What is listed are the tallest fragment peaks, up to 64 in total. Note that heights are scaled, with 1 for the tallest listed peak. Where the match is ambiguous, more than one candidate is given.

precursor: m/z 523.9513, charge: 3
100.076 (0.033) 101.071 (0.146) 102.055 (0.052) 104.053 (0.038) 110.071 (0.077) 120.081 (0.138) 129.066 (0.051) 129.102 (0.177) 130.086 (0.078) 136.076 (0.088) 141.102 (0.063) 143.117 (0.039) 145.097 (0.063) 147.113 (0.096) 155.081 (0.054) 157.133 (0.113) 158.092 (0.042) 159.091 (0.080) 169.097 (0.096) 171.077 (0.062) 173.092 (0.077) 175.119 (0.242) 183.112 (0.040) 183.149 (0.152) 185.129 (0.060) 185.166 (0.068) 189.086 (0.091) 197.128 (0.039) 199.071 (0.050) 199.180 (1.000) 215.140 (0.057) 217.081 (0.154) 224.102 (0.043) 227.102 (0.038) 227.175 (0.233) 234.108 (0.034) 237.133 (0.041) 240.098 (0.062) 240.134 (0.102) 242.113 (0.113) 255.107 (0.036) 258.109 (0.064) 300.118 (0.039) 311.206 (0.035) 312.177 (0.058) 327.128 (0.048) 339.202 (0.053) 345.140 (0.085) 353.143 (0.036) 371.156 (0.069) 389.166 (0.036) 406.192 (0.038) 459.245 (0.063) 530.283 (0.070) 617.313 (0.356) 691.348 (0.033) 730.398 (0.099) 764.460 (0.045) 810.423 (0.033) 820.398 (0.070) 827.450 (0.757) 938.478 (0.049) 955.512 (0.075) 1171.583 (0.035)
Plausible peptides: {"LIATSEQPISAFHR": "99%"}
PTMs: none
Theoretical neutral mass: 1568.8311 Da
Precursor mass error: +0.6 ppm
Explained intensity: 70%
Backbone bonds with an ion: 10 of 13
Stretches of unproven order: A3-T4, S5-E6
Labelled peaks: 175.119 [y_1], 312.177 [y_2], 459.245 [y_3], 530.283 [y_4], 617.313 [y_5], 730.398 [y_6], 827.450 [y_7], 955.512 [y_8], 1171.583 [y_10], 227.175 [b_2], 158.092 [y_1-NH3], 810.423 [y_7-NH3], 938.478 [y_8-NH3], 199.180 [a_2], 145.097 [AT-CO internal], 155.081 [AT-H2O internal], 157.133 [IA-CO internal], 171.077 [TS-H2O internal], 173.092 [AT internal], 185.129 [IA internal], 189.086 [TS internal], 199.071 [SE-H2O internal], 217.081 [SE internal], 240.098 [EQ-H2O internal], 258.109 [EQ internal], 327.128 [SEQ-H2O internal], 339.202 [QPI internal], 345.140 [SEQ internal], 389.166 [ATSE internal], 101.071 [Q immonium], 102.055 [E immonium], 110.071 [H immonium], 120.081 [F immonium]

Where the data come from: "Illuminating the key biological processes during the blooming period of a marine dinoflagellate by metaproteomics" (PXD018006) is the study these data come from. Material from Prorocentrum donghaiense was analysed. Sample details: material: cells (field phytoplankton); setting: coastal sea, dinoflagellate bloom area; extract: tryptic peptides, high-pH reversed-phase fraction. Digested with trypsin. The instrument in this experiment was Q Exactive HF; ions were fragmented by HCD.